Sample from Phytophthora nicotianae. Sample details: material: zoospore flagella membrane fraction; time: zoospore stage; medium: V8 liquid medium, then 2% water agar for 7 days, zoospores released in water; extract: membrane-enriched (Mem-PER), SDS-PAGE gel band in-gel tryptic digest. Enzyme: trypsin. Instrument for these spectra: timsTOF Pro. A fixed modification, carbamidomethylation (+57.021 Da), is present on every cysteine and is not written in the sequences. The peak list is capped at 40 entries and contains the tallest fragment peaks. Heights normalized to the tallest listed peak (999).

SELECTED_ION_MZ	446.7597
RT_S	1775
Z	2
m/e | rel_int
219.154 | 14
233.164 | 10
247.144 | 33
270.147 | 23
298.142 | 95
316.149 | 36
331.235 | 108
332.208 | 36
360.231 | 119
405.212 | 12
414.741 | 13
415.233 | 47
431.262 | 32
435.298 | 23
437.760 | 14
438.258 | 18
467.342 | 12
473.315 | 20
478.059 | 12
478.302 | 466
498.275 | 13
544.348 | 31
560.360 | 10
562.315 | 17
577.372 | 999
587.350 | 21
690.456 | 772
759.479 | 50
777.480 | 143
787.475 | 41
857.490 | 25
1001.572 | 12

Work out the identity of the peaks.
331.235 [y3 +LAK] | 478.302 [y4 +F] | 577.372 [y5 +V] | 690.456 [y6 +L] | 777.480 [y7 +S] | 316.149 [b3 +DSL] | 759.479 [y7-H2O] | 298.142 [b3-H2O] | 437.760 [precursor-H2O++] | 247.144 [int. VF] | 360.231 [int. LVF] | 431.262 [int. VFLA] | 473.315 [int. LVFL]

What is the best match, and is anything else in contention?
  DSLVFLAK - secure

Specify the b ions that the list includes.
b3.

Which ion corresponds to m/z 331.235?
The peak at m/z 331.235 comes from y3, that is, the last 3 residues (LAK), charge 1+.

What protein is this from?
14-3-3 protein (AM587_10008175, W2MRI8), residues 4 to 11; the same sequence is also encoded elsewhere (other genes: 1).

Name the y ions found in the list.
y3, y4, y5, y6 and y7.